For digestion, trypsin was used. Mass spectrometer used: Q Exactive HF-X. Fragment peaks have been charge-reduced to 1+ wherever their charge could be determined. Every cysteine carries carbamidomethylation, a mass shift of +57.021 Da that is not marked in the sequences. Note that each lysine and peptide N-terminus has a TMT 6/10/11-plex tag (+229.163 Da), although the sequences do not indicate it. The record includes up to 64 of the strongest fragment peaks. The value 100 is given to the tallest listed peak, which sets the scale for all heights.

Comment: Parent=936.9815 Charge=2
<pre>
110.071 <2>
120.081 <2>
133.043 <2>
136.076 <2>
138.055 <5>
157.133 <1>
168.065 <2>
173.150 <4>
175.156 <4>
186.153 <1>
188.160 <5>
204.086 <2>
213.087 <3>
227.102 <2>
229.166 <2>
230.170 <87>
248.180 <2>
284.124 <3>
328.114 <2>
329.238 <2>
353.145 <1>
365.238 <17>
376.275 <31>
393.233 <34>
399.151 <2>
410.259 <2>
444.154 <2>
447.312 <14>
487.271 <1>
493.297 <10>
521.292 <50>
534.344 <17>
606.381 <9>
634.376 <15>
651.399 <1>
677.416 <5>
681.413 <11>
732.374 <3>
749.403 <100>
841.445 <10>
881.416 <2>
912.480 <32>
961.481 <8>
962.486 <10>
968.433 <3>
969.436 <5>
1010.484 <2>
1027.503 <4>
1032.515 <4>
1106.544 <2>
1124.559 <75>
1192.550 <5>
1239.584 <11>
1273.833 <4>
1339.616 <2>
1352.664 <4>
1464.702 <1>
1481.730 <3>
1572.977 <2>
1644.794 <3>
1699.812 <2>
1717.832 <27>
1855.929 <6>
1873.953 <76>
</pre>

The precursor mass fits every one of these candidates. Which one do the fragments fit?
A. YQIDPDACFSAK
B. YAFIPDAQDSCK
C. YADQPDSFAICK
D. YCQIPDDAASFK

It is A, YQIDPDACFSAK.

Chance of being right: 0.99
Ion assignments:
- 120.081: F immonium
- 133.043: C(cam) immonium
- 136.076: Y immonium
- 213.087: internal-DP
- 230.170: whole tag
- 284.124: internal-PDA
- 328.114: internal-DPD
- 365.238: a1+
- 376.275: y1+
- 393.233: b1+
- 399.151: internal-DPDA
- 444.154: internal-PDAC
- 447.312: y2+
- 493.297: a2+
- 521.292: b2+
- 534.344: y3+
- 606.381: a3+
- 634.376: b3+
- 681.413: y4+
- 732.374: b4-NH3+
- 749.403: b4+
- 841.445: y5+
- 912.480: y6+
- 961.481: b6+
- 962.486: b6+ 13C
- 1010.484: y7-NH3+
- 1027.503: y7+
- 1032.515: b7+
- 1106.544: y8-H2O+
- 1124.559: y8+
- 1192.550: b8+
- 1239.584: y9+
- 1339.616: b9+
- 1352.664: y10+